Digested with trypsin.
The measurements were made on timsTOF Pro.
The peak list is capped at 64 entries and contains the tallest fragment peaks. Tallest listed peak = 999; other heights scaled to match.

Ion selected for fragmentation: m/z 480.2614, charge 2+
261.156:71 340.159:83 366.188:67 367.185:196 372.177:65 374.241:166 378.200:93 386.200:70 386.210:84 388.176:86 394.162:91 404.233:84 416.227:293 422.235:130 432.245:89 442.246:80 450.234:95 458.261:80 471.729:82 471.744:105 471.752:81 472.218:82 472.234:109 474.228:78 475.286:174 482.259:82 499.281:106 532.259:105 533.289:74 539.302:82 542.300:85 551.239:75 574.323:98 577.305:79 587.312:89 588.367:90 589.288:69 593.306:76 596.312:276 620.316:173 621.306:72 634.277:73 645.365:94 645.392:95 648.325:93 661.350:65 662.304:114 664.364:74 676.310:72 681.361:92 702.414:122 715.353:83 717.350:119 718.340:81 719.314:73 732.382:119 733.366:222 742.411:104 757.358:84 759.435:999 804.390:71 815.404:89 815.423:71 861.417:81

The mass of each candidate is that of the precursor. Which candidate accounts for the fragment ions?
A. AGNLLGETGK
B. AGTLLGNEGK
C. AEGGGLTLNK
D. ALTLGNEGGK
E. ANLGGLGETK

Pick C, AEGGGLTLNK. b and y ions matched to peaks: 1 for A, 1 for B, 7 for C, 1 for D and 1 for E.

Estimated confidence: 0.99
Interpreted peaks: y2 = 261.156; y3 = 374.241; y4 = 475.286; y5 = 588.367; y6 = 645.392; y7 = 702.414; y8 = 759.435; y4-NH3 = 458.261; y8-NH3 = 742.411; b8-H2O = 681.361; parent-NH3²⁺ = 471.752